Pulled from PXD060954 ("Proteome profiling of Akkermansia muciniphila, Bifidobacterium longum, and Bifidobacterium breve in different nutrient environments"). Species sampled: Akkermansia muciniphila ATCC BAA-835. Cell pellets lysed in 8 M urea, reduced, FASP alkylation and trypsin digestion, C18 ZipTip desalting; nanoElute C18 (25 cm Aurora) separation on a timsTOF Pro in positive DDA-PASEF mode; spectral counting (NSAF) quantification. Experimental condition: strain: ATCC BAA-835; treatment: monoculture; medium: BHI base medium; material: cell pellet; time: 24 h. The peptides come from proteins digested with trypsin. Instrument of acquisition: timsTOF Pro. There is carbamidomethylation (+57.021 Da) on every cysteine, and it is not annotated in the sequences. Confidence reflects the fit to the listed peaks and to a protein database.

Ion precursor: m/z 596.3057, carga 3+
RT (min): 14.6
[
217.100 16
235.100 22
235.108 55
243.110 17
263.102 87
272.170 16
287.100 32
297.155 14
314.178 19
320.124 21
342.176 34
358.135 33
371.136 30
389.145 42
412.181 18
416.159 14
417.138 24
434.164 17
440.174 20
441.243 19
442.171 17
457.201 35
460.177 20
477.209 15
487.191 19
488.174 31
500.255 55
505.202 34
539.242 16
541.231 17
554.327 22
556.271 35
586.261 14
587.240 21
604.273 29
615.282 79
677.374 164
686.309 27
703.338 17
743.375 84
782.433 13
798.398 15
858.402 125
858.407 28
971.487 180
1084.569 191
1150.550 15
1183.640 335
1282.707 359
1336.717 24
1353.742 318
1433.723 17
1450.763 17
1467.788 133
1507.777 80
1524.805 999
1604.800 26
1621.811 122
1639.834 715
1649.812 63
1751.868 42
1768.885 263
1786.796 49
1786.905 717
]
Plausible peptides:
- FDGNAVVIIDKDNNPR (confidence 0.99)
Formula: C77H123N23O26
Precursor error: -3.2 ppm
Explained intensity: 84%
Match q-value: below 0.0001
Source protein: Large ribosomal subunit protein uL14 (rplN, B2UMS9)
Location: 78-93
Order not fixed by the main ion series: P15-R16
Ion assignments:
272.17 y2 +PR
500.26 y4 +NN
615.28 y5 +D
743.38 y6 +K
858.41 y7 +D
971.49 y8 +I
1084.57 y9 +I
1183.64 y10 +V
1282.71 y11 +V
1353.74 y12 +A
677.37 y12^2
1467.79 y13 +N
1524.81 y14 +G
1639.83 y15 +D
263.10 b2 +FD
320.12 b3 +G
434.16 b4 +N
505.20 b5 +A
604.27 b6 +V
703.34 b7 +V
1336.72 y12-NH3
1450.76 y13-NH3
1507.78 y14-NH3
1621.81 y15-H2O
416.16 b4-H2O
417.14 b4-NH3
487.19 b5-H2O
488.17 b5-NH3
586.26 b6-H2O
587.24 b6-NH3
686.31 b7-NH3
235.11 a2
477.21 a5
1786.91 parent
243.11 GNA internal
287.10 DGN internal
342.18 GNAV internal
358.14 DGNA internal